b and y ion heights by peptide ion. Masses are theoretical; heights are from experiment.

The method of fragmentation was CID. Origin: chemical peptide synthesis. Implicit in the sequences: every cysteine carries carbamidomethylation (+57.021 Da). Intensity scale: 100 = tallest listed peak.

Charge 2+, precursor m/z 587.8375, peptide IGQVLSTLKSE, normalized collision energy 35
(664.351 100) [y6];(511.324 82) [b5];(777.435 82) [y7];(812.488 54) [b8];(940.583 51) [b9];(235.092 35) [y2]
(876.504 31) [y8];(363.187 29) [y3];(398.240 28) [b4];(299.171 26) [b3];(476.271 24) [y4];(577.319 24) [y5]
(1027.615 17) [b10];(502.785 15) [y9++];(514.311 14) [b10++];(699.404 13) [b7];(531.295 12) [y10++];(598.356 10) [b6]
(1061.584 8) [y10];(389.221 5) [y7++];(470.795 5) [b9++];(1004.562 4) [y9]

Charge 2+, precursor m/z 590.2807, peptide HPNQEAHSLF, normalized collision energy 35
(451.199 100) [b8++];(521.751 100) [y9++];(507.741 70) [b9++];(235.119 55) [b2];(407.683 43) [b7++];(945.442 36) [y8]
(814.359 28) [b7];(677.300 23) [b6];(574.298 21) [y5];(1042.495 21) [y9];(503.261 15) [y4];(606.263 11) [b5]
(279.170 8) [y2];(416.203 8) [y7++];(831.400 8) [y7];(366.202 6) [y3];(477.220 6) [b4];(901.391 6) [b8]
(339.154 4) [b6++];(473.225 4) [y8++];(703.341 4) [y6]

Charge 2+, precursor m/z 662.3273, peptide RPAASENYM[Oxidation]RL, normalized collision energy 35
(596.780 100) [b10++];(612.310 88) [b6];(1167.546 48) [y10];(712.345 44) [y5];(584.277 32) [y10++];(254.161 24) [b2]
(889.416 24) [b8];(598.302 16) [y4];(726.353 16) [b7];(1036.452 16) [b9];(1070.494 16) [y9];(288.203 8) [y2]
(396.235 8) [b4];(445.212 8) [b8++];(518.729 8) [b9++];(483.267 4) [b5];(535.750 4) [y9++];(999.456 4) [y8]

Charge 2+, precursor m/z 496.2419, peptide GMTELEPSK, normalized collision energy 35
(331.198 100) [y3];(803.415 100) [y7];(460.240 97) [y4];(402.211 86) [y7++];(661.286 70) [b6];(532.244 67) [b5]
(573.324 46) [y5];(702.367 40) [y6];(189.069 21) [b2];(419.159 17) [b4];(290.117 16) [b3];(845.371 11) [b8]
(467.731 8) [y8++];(758.339 4) [b7];(234.145 3) [y2];(147.113 1) [y1]

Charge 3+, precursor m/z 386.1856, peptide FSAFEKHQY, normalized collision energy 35
(505.241 100) [y8++];(461.725 69) [y7++];(235.108 8) [b2];(426.206 7) [y6++];(488.238 5) [b8++];(288.150 4) [y4++]
(310.140 3) [y2];(424.208 3) [b7++];(453.213 3) [b4];(182.081 2) [y1];(704.336 1) [y5]

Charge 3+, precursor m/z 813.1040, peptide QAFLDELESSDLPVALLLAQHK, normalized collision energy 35
(989.528 100) [y18++];(746.430 77) [y14++];(867.493 67) [y16++];(932.015 63) [y17++];(1119.604 54) [y20++];(1046.070 41) [y19++]
(1089.678 33) [y10];(702.914 29) [y13++];(1120.516 28) [b10];(545.343 21) [y10++];(596.352 16) [y5];(709.436 16) [y6]
(483.267 15) [y4];(659.398 15) [y12++];(601.885 12) [y11++];(704.325 11) [b6];(893.557 11) [y8];(347.171 8) [b3]
(822.520 8) [y7];(412.230 6) [y3];(946.452 6) [b8];(1146.099 5) [b21++];(460.255 4) [b4];(575.282 4) [b5]
(992.625 4) [y9];(1155.123 4) [y21++];(284.172 3) [y2];(447.282 3) [y8++];(1033.484 3) [b9];(1202.762 3) [y11]
(355.221 2) [y6++];(411.763 2) [y7++];(1348.627 2) [b12];(1235.543 1) [b11]

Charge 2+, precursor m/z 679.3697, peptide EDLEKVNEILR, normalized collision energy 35
(743.441 100) [y6];(557.335 93) [y9++];(644.373 86) [y5];(871.536 69) [y7];(615.298 41) [b5];(436.272 28) [y7++]
(1000.579 24) [y8];(401.287 17) [y3];(714.367 14) [b6];(487.203 10) [b4];(500.793 10) [y8++];(530.330 10) [y4]
(245.077 7) [b2];(288.203 7) [y2];(358.161 7) [b3];(957.452 7) [b8];(1183.620 7) [b10];(1070.536 3) [b9]

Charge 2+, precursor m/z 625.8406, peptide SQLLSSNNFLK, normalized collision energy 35
(809.415 100) [y7];(922.499 56) [y8];(329.182 55) [b3];(1035.583 49) [y9];(216.098 35) [b2];(722.383 30) [y6]
(442.266 26) [b4];(616.330 21) [b6];(529.298 11) [b5];(635.351 9) [y5];(1104.568 9) [b10];(518.295 6) [y9++]
(260.197 5) [y2];(407.265 5) [y3];(521.308 5) [y4];(991.484 4) [b9];(582.325 3) [y10++];(844.416 2) [b8]
(730.373 1) [b7]

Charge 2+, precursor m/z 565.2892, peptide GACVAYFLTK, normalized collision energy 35
(501.260 100) [y8++];(742.413 84) [y6];(671.376 51) [y5];(841.482 49) [y7];(289.096 26) [b3];(459.202 26) [b5]
(508.313 25) [y4];(882.418 21) [b8];(622.265 19) [b6];(388.165 17) [b4];(248.160 11) [y2];(361.245 10) [y3]
(769.334 10) [b7];(983.466 9) [b9];(1001.512 6) [y8];(536.778 2) [y9++]

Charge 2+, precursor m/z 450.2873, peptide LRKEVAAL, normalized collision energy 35
(384.740 100) [b7++];(697.436 44) [b6];(393.745 39) [y7++];(349.221 32) [b6++];(626.398 28) [b5];(203.139 17) [y2]
(768.473 14) [b7];(313.703 12) [b5++];(527.330 10) [b4];(270.192 6) [b2];(398.287 6) [b3];(132.102 4) [y1]
(630.382 3) [y6];(274.176 2) [y3];(373.245 2) [y4];(786.483 2) [y7]